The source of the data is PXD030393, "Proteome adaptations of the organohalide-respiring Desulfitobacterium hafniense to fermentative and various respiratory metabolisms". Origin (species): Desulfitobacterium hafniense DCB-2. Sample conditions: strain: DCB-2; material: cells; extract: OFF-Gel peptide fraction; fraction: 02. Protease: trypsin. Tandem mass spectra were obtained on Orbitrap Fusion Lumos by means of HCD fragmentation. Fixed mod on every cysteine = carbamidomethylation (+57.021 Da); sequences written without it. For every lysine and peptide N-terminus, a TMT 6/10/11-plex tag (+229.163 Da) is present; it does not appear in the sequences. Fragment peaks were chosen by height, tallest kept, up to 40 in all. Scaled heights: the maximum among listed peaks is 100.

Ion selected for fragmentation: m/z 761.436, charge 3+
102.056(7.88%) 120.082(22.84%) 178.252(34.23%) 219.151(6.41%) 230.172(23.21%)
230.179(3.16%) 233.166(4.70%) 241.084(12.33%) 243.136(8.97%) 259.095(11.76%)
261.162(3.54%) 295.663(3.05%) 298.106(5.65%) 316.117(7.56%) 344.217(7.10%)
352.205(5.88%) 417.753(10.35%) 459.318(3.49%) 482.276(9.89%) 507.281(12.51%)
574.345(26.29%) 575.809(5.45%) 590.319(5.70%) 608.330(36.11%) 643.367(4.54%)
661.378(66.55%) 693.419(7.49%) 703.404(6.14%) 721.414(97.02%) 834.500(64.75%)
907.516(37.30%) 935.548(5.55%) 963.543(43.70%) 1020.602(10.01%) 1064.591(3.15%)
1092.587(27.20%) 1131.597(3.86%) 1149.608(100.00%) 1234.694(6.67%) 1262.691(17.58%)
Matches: {"NYTLLEEGLIFVSN[-17.0265]TK": "75%"}
Annotation:
102.056(7.88%) [imm E] 120.082(22.84%) [imm F] 178.252(34.23%) [unassigned] 219.151(6.41%) [unassigned] 230.172(23.21%) [intact tag]
230.179(3.16%) [unassigned] 233.166(4.70%) [internal-IF-28] 241.084(12.33%) [internal-EE-18] 243.136(8.97%) [internal-LE] 259.095(11.76%) [internal-EE]
261.162(3.54%) [internal-IF] 295.663(3.05%) [unassigned] 298.106(5.65%) [internal-EEG-18] 316.117(7.56%) [internal-EEG] 344.217(7.10%) [b1]
352.205(5.88%) [unassigned] 417.753(10.35%) [unassigned] 459.318(3.49%) [y2-18] 482.276(9.89%) [unassigned] 507.281(12.51%) [b2]
574.345(26.29%) [y3] 575.809(5.45%) [unassigned] 590.319(5.70%) [b3-18] 608.330(36.11%) [b3] 643.367(4.54%) [y4-18]
661.378(66.55%) [y4] 693.419(7.49%) [a4] 703.404(6.14%) [b4-18] 721.414(97.02%) [b4] 834.500(64.75%) [b5]
907.516(37.30%) [y6] 935.548(5.55%) [a6] 963.543(43.70%) [b6] 1020.602(10.01%) [y7] 1064.591(3.15%) [a7]
1092.587(27.20%) [b7] 1131.597(3.86%) [b8-18] 1149.608(100.00%) [b8] 1234.694(6.67%) [a9] 1262.691(17.58%) [b9]